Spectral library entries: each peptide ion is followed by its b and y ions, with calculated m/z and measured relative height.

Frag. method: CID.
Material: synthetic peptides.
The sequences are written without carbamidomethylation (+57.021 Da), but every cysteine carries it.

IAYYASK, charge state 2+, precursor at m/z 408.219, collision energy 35
147.11(1) (y1)
185.13(28) (b2)
234.14(1) (y2)
305.18(2) (y3)
316.16(2) (y5^2)
348.19(3) (b3)
351.68(1) (y6^2)
468.25(9) (y4)
511.26(1) (b4)
582.29(1) (b5)
631.31(100) (y5)
669.32(1) (b6)
702.35(24) (y6)

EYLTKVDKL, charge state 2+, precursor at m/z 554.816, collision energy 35
260.20(20) (y2)
293.11(23) (b2)
301.70(2) (y5^2)
318.17(1) (b5^2)
352.22(3) (y6^2)
367.71(1) (b6^2)
375.22(9) (y3)
406.20(6) (b3)
408.76(15) (y7^2)
425.22(8) (b7^2)
474.29(19) (y4)
489.27(100) (b8^2)
490.29(61) (y8^2)
507.24(6) (b4)
602.39(21) (y5)
635.34(1) (b5)
703.43(46) (y6)
734.41(7) (b6)
816.52(49) (y7)
849.44(26) (b7)
977.53(10) (b8)
979.58(1) (y8)

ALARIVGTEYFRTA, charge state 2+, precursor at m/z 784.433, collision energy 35
256.17(3) (b3)
341.22(3) (b7^2)
347.20(2) (y3)
412.27(21) (b4)
444.22(3) (y7^2)
456.27(5) (b9^2)
494.27(15) (y4)
522.26(2) (y9^2)
525.35(10) (b5)
611.33(6) (b11^2)
624.42(33) (b6)
657.34(53) (y5)
681.44(14) (b7)
689.39(73) (b12^2)
692.37(14) (y12^2)
739.91(35) (b13^2)
748.91(100) (y13^2)
786.38(1) (y6)
887.43(12) (y7)
911.53(48) (b9)
944.45(39) (y8)
1043.52(36) (y9)
1074.59(21) (b10)
1156.60(28) (y10)
1221.66(12) (b11)
1377.76(1) (b12)
1383.74(1) (y12)

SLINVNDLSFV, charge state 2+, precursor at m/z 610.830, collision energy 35
201.12(3) (b2)
265.15(25) (y2)
314.21(11) (b3)
352.19(11) (y3)
428.25(10) (b4)
465.27(15) (y4)
527.32(87) (b5)
580.30(46) (y5)
641.36(25) (b6)
694.34(100) (y6)
756.39(8) (b7)
793.41(6) (y7)
869.47(17) (b8)
907.45(18) (y8)
956.50(23) (b9)
1020.54(2) (y9)
1103.57(17) (b10)

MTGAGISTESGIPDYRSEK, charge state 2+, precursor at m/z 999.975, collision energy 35
290.12(1) (b3)
361.15(1) (b4)
363.19(1) (y3)
418.18(1) (b5)
519.29(2) (y4)
531.26(3) (b6)
576.29(1) (y10^2)
618.29(1) (b7)
640.81(1) (y11^2)
682.35(63) (y5)
691.33(1) (y12^2)
719.34(1) (b8)
734.85(3) (y13^2)
791.39(3) (y14^2)
797.38(4) (y6)
818.89(1) (b16^2)
819.90(5) (y15^2)
848.38(3) (b9)
862.40(1) (b17^2)
894.43(100) (y7)
926.92(2) (b18^2)
992.44(1) (b11)
1007.52(2) (y8)
1064.54(11) (y9)
1105.52(16) (b12)
1151.57(23) (y10)
1202.57(1) (b13)
1280.61(7) (y11)
1317.60(11) (b14)
1381.66(10) (y12)
1468.69(25) (y13)
1480.66(1) (b15)
1581.78(2) (y14)
1636.76(3) (b16)
1638.80(3) (y15)
1709.83(1) (y16)
1723.80(1) (b17)
1766.86(1) (y17)
1852.84(1) (b18)
1867.90(1) (y18)

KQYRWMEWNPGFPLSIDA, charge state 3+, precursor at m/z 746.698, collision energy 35
257.16(1) (b2)
288.67(1) (b4^2)
318.17(1) (y3)
381.71(1) (b5^2)
405.20(1) (y4)
420.22(1) (b3)
447.23(1) (b6^2)
511.75(1) (b7^2)
518.28(1) (y5)
576.33(1) (b4)
604.79(4) (b8^2)
615.33(24) (y6)
661.81(21) (b9^2)
710.33(1) (b10^2)
738.85(4) (b11^2)
762.40(2) (y7)
762.40(2) (b5)
812.38(100) (b12^2)
819.42(1) (y8)
860.91(2) (b13^2)
893.45(1) (b6)
909.94(1) (y15^2)
916.48(6) (y9)
917.45(27) (b14^2)
960.96(22) (b15^2)
991.47(1) (y16^2)
1017.51(50) (b16^2)
1022.49(1) (b7)
1030.52(1) (y10)
1055.50(15) (y17^2)
1075.02(6) (b17^2)
1208.57(1) (b8)
1216.60(1) (y11)
1322.61(1) (b9)
1345.64(1) (y12)
1623.75(1) (b12)

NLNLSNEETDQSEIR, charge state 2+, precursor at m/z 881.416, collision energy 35
288.20(10) (y2)
342.18(12) (b3)
417.25(11) (y3)
455.26(21) (b4)
489.23(1) (y8^2)
504.28(36) (y4)
542.29(9) (b5)
553.75(1) (y9^2)
610.77(1) (y10^2)
632.34(26) (y5)
654.29(4) (y11^2)
656.34(4) (b6)
710.83(4) (y12^2)
747.36(38) (y6)
767.85(80) (y13^2)
785.38(18) (b7)
824.39(10) (y14^2)
848.41(58) (y7)
914.42(10) (b8)
977.45(54) (y8)
1015.47(7) (b9)
1106.50(30) (y9)
1130.50(14) (b10)
1220.54(45) (y10)
1258.55(15) (b11)
1307.57(100) (y11)
1345.59(5) (b12)
1420.66(34) (y12)
1474.63(8) (b13)
1534.70(15) (y13)
1587.71(12) (b14)

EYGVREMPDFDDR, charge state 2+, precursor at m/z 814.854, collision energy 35
290.15(58) (y2)
293.11(1) (b2)
350.13(1) (b3)
405.17(2) (y3)
433.20(1) (b7^2)
448.18(1) (y7^2)
449.20(2) (b4)
512.71(2) (y8^2)
539.24(20) (b9^2)
552.24(70) (y4)
605.30(7) (b5)
640.29(6) (y10^2)
667.27(8) (y5)
668.80(19) (y11^2)
670.28(3) (b11^2)
727.80(3) (b12^2)
734.35(7) (b6)
750.33(100) (y12^2)
764.32(19) (y6)
865.39(10) (b7)
895.36(13) (y7)
962.44(3) (b8)
1024.40(8) (y8)
1077.47(92) (b9)
1180.51(2) (y9)
1224.54(3) (b10)
1279.57(1) (y10)
1336.59(1) (y11)
1339.56(100) (b11)
1454.59(27) (b12)
1499.66(1) (y12)

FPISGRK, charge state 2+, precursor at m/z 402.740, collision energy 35
147.11(3) (y1)
224.14(1) (y4^2)
245.13(16) (b2)
280.68(13) (y5^2)
303.21(1) (y2)
329.21(100) (y6^2)
329.69(100) (b6^2)
358.21(9) (b3)
360.24(9) (y3)
445.24(3) (b4)
447.27(34) (y4)
502.27(1) (b5)
560.35(49) (y5)
657.40(10) (y6)
658.37(7) (b6)

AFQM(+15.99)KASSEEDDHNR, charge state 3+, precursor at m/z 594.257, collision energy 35
175.12(5) (y1)
213.61(13) (y3^2)
219.11(20) (b2)
271.13(15) (y4^2)
289.16(20) (y2)
311.65(2) (b5^2)
328.64(15) (y5^2)
347.17(12) (b3)
347.17(12) (b6^2)
390.69(3) (b7^2)
393.16(31) (y6^2)
426.22(35) (y3)
457.68(7) (y7^2)
494.21(33) (b4)
498.73(11) (b9^2)
501.20(30) (y8^2)
541.25(32) (y4)
544.72(28) (y9^2)
563.25(21) (b10^2)
580.23(71) (y10^2)
620.76(5) (b11^2)
622.30(10) (b5)
644.28(51) (y11^2)
656.27(64) (y5)
678.27(6) (b12^2)
693.34(18) (b6)
717.80(100) (y12^2)
746.80(11) (b13^2)
780.37(16) (b7)
781.83(95) (y13^2)
785.32(39) (y6)
803.83(14) (b14^2)
867.40(6) (b8)
914.36(11) (y7)
996.45(10) (b9)
1001.39(8) (y8)
1088.42(4) (y9)
1125.49(6) (b10)
1159.46(5) (y10)
1240.52(5) (b11)
1287.56(1) (y11)
1355.54(7) (b12)

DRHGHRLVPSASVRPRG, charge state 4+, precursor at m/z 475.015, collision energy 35
136.57(1) (b2^2)
137.07(1) (b3^3)
156.08(1) (b4^3)
162.44(1) (y4^3)
165.10(1) (y3^2)
195.46(4) (y5^3)
205.10(1) (b3^2)
224.47(1) (y6^3)
232.14(2) (y2)
243.15(1) (y4^2)
248.15(1) (y7^3)
272.14(8) (b2)
277.16(4) (y8^3)
291.49(2) (b7^3)
292.68(5) (y5^2)
302.14(4) (b5^2)
309.51(2) (y9^3)
324.51(4) (b8^3)
329.19(16) (y3)
336.20(3) (y6^2)
342.53(4) (y10^3)
371.72(28) (y7^2)
380.19(8) (b6^2)
380.23(8) (y11^3)
385.88(5) (b10^3)
409.19(7) (b3)
415.24(10) (y8^2)
432.26(58) (y12^3)
436.73(27) (b7^2)
438.57(5) (b12^3)
463.76(100) (y9^2)
477.95(11) (y13^3)
485.29(8) (y4)
486.27(18) (b8^2)
496.96(35) (y14^3)
513.30(29) (y10^2)
523.62(15) (b14^3)
555.97(10) (b15^3)
569.84(52) (y11^2)
578.31(12) (b10^2)
584.36(8) (y5)
594.68(11) (y16^3)
603.27(9) (b5)
608.01(28) (b16^3)
613.83(27) (b11^2)
657.34(9) (b12^2)
671.39(2) (y6)
716.42(2) (y13^2)
742.43(2) (y7)
759.38(1) (b6)
813.46(2) (y15^2)
829.46(1) (y8)
833.46(1) (b15^2)
872.46(1) (b7)
891.51(1) (y16^2)
911.51(1) (b16^2)
926.52(2) (y9)
1138.67(1) (y11)
1155.61(1) (b10)

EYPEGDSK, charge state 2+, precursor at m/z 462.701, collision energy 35
147.11(7) (y1)
234.14(20) (y2)
268.12(2) (y5^2)
293.11(13) (b2)
316.65(100) (y6^2)
349.17(8) (y3)
390.17(7) (b3)
398.18(18) (y7^2)
406.19(25) (y4)
519.21(7) (b4)
535.24(11) (y5)
576.23(5) (b5)
632.29(28) (y6)
691.26(27) (b6)
778.29(8) (b7)
795.35(9) (y7)

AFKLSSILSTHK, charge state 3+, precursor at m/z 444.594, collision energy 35
147.11(6) (y1)
174.11(1) (b3^2)
219.11(10) (b2)
236.63(9) (y4^2)
274.17(1) (b5^2)
284.17(9) (y2)
293.17(33) (y5^2)
317.68(4) (b6^2)
347.21(4) (b3)
349.71(16) (y6^2)
374.22(8) (b7^2)
385.22(15) (y3)
393.23(8) (y7^2)
430.77(11) (b8^2)
436.75(30) (y8^2)
460.29(7) (b4)
472.25(100) (y4)
474.28(6) (b9^2)
493.29(30) (y9^2)
547.32(4) (b5)
557.33(73) (y10^2)
585.34(81) (y5)
593.33(14) (b11^2)
630.87(12) (y11^2)
634.36(34) (b6)
698.42(6) (y6)
747.44(48) (b7)
785.45(1) (y7)
860.52(2) (b8)
872.48(2) (y8)
947.56(1) (b9)
985.57(1) (y9)
1048.60(1) (b10)

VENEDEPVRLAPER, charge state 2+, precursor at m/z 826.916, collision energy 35
401.21(12) (y3)
469.28(44) (y8^2)
472.20(13) (b4)
472.25(13) (y4)
533.80(100) (y9^2)
534.75(7) (b9^2)
585.34(17) (y5)
587.23(2) (b5)
591.29(20) (b10^2)
591.32(20) (y10^2)
626.81(4) (b11^2)
655.84(2) (y11^2)
675.34(1) (b12^2)
712.86(79) (y12^2)
716.27(3) (b6)
741.44(2) (y6)
777.38(4) (y13^2)
813.33(1) (b7)
912.39(1) (b8)
937.56(8) (y8)
1066.60(4) (y9)
1068.50(8) (b9)
1181.58(4) (b10)
1181.63(4) (y10)
1252.62(37) (b11)
1310.67(1) (y11)
1478.71(23) (b13)